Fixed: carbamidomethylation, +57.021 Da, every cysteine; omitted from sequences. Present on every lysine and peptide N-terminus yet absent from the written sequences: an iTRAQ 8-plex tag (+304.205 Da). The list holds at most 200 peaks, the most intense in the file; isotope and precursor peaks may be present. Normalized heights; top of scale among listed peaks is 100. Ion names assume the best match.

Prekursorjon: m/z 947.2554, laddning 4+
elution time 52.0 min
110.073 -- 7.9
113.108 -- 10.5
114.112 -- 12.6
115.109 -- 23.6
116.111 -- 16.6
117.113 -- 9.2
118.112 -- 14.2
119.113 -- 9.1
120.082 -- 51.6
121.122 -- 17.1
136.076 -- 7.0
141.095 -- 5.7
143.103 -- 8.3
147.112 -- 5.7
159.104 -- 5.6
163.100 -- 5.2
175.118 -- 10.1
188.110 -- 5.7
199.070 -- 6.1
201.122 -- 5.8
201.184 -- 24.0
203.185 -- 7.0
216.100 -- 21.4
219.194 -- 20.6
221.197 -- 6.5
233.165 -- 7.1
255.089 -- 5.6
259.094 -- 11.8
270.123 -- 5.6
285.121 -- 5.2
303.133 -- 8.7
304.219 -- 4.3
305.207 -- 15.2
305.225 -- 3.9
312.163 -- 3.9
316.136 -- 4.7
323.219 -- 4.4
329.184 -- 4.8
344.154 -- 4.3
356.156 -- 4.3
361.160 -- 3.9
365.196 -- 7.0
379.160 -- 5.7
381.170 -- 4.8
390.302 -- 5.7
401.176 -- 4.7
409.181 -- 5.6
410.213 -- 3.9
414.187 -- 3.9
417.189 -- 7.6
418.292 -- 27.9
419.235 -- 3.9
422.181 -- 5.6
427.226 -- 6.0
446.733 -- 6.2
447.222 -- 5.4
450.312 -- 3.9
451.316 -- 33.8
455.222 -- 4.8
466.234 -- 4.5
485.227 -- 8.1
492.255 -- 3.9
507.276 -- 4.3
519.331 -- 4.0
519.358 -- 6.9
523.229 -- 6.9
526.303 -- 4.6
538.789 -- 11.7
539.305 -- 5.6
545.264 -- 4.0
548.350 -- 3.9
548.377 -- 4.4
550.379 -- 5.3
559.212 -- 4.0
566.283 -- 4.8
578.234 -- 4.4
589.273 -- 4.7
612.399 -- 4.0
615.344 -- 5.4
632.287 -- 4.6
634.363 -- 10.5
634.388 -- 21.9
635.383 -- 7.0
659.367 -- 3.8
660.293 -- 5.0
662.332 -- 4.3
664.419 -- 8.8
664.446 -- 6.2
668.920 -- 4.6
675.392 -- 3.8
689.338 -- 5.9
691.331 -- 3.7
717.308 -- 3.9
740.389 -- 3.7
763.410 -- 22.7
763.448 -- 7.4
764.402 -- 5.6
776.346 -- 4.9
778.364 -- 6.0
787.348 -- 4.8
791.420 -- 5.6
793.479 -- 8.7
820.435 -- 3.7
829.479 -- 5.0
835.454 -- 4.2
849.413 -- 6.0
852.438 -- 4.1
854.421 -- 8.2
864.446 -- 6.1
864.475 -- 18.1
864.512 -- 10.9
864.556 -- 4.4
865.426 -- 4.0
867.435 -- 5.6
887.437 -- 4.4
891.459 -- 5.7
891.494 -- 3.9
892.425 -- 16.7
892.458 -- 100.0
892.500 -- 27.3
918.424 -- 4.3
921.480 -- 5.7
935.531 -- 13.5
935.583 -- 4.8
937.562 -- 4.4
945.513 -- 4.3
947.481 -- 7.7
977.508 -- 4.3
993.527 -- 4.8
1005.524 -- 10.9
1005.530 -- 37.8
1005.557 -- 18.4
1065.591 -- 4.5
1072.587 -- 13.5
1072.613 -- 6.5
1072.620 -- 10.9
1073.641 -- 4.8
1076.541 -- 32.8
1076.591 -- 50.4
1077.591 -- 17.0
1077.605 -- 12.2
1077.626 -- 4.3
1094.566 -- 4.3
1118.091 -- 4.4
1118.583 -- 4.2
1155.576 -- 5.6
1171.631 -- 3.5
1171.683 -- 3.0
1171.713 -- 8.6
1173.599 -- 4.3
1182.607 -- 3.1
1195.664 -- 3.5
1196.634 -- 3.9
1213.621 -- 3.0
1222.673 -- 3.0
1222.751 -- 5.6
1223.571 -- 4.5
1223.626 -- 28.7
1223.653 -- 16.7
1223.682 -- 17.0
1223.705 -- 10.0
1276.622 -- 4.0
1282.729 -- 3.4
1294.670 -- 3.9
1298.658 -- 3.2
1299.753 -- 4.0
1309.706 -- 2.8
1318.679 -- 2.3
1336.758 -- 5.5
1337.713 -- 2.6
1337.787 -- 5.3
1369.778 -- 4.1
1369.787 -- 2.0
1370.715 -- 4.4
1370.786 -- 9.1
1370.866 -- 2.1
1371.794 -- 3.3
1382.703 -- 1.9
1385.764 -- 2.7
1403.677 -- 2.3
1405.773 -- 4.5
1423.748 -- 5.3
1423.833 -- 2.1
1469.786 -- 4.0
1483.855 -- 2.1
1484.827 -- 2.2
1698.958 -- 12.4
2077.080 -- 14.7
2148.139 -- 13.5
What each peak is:
- 451.316: y(1)
- 550.379: y(2)
- 664.419: y(3)
- 793.479: y(4)
- 864.512: y(5)
- 935.531: y(6)
- 1072.613: y(7)
- 1171.683: y(8)
- 1370.786: y(10)
- 1483.855: y(11)
- 1698.958: y(13)
- 2077.080: y(16)
- 2148.139: y(17)
- 1118.091: y(18)++
- 418.292: b(1)
- 634.363: b(3)
- 763.410: b(4)
- 892.458: b(5)
- 1005.530: b(6)
- 1076.591: b(7)
- 1223.653: b(8)
- 1423.748: b(10)
- 1173.599: y(19)-NH3++
- 1382.703: y(23)-NH3++
- 1405.773: b(10)-H2O
- 390.302: a(1)
- 379.160: int TNY
- 409.181: int HAAE
- 427.226: int NLAQ
- 110.073: imm(H)
- 136.076: imm(Y)
- 113.108: reporter
- 114.112: reporter
- 115.109: reporter
- 116.111: reporter
- 117.113: reporter
- 118.112: reporter
- 119.113: reporter
- 121.122: reporter
- 1077.591: b(7) isotope
- 1118.583: y(18)++ isotope
- 1371.794: y(10) isotope
Best match: LTDEEIAFISQSATNYTNLAQVHAAENVK
Estimated probability: 99%
Theoretical neutral mass: 3784.9733 Da; Precursor mass error: +5.1 ppm; Matched intensity: 37%; Backbone bonds with an ion: 22 of 28; From protein: Gamma carbonic anhydrase 1 (Ahy_B06g086132, A0A444YWV3); Protein's organism: Arachis hypogaea; Residues whose order the peaks leave open: T2-D3, I9-S10, T14-Y16, T17-N18, A20-Q21

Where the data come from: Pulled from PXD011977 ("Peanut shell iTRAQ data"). Species sampled: Arachis hypogaea. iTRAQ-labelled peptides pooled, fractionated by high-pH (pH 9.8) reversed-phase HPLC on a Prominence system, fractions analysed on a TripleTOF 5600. Conditions of this sample: run type: fraction series; material: shell; extract: high-pH reversed-phase peptide fraction; itraq channels: mixed treatment conditions. Enzyme: trypsin. Instrument = TripleTOF 5600.